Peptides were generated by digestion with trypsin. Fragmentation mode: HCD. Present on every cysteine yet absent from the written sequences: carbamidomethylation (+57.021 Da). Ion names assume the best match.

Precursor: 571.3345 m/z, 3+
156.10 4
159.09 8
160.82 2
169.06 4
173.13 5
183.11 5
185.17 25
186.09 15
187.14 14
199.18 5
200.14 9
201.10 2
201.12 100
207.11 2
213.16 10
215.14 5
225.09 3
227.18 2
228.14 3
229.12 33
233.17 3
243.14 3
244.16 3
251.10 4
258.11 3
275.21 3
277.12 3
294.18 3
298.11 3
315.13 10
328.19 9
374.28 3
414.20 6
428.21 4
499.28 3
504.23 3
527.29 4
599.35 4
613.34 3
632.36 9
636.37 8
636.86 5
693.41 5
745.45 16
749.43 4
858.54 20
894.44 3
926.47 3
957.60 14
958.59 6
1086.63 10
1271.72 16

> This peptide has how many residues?
15 amino acid residues.

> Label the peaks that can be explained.
275.21 (y2+), 374.28 (y3+), 632.36 (y5+), 745.45 (y6+), 858.54 (y7+), 957.60 (y8+), 1086.63 (y9+), 1271.72 (y11+), 636.37 (y11++), 229.12 (b2+), 328.19 (b3+), 599.35 (y10-NH3++), 201.12 (a2+), 185.17 (internal-IV-CO), 186.09 (internal-GQ), 199.18 (internal-II-CO), 213.16 (internal-IV), 215.14 (internal-IE-CO), 227.18 (internal-II), 243.14 (internal-IE), 258.11 (internal-QE), 315.13 (internal-GQE), 414.20 (internal-GQEV), 428.21 (internal-IGQE)

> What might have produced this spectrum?
DIVIGQEVIIEEVKK (confidence 99%)

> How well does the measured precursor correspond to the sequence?
Since the calculated m/z is 571.3329, the error works out to +2.9 ppm.

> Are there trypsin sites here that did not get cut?
Total missed: 1 (after K14).

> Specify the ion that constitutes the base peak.
m/z 201.12: a2+, the first 2 residues (DI), charge 1+, minus CO.

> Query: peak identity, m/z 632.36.
The peak at m/z 632.36 belongs to y5+, i.e. the last 5 residues (EEVKK), charge 1+.